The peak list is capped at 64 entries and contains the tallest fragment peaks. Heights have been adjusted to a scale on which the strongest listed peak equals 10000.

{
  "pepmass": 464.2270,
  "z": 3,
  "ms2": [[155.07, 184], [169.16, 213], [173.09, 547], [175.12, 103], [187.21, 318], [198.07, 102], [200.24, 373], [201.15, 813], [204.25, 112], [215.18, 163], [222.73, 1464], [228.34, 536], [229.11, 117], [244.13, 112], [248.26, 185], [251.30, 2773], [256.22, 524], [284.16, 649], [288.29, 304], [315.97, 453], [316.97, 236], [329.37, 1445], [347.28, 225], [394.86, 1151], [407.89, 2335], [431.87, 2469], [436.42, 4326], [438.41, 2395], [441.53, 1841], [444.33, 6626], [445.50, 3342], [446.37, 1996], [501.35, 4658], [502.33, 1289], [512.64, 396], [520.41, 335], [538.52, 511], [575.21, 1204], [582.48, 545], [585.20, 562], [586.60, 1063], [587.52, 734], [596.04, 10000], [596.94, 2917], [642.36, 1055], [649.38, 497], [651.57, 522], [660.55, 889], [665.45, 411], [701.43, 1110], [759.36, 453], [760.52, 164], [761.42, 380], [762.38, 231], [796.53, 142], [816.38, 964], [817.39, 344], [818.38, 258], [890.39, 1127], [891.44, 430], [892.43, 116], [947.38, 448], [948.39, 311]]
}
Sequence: AEDK(cam)EWMPVTK
Estimated confidence: moderate
Observed mass: 1389.659 Da
Ions assigned:
a(2): 173.09
b(2): 201.15
y(4)++: 222.73
b(4)++: 251.30
y(3)-H2O: 329.37
y(3): 347.28
y(4): 444.33
b(4): 501.35
b(4) isotope: 502.33
y(8)++: 538.52
y(5): 575.21
y(9)++: 596.04
y(10)++: 660.55
y(6): 761.42
y(6) isotope: 762.38
b(6): 816.38
b(6) isotope: 817.39
y(7): 890.39
y(7) isotope: 891.44
b(7): 947.38
b(7) isotope: 948.39

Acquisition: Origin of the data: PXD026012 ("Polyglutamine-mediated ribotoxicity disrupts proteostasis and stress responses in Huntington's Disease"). The study's record names Homo sapiens and Mus musculus. The study asks how polyglutamine-expanded huntingtin disrupts translation, leading to ribosome pausing, collisions and eIF5A depletion in Huntington's disease models. Proteomics was done on isolated polysomes, including RNase-digested polysomes, and on detergent-resistant aggregate fractions from HD mouse brain and cultured cells. Sample conditions: method: CID, ion trap MS/MS peak list (MaxQuant). Peptides were produced with trypsin as the protease. Fragment m/z values are accurate only to about 0.5.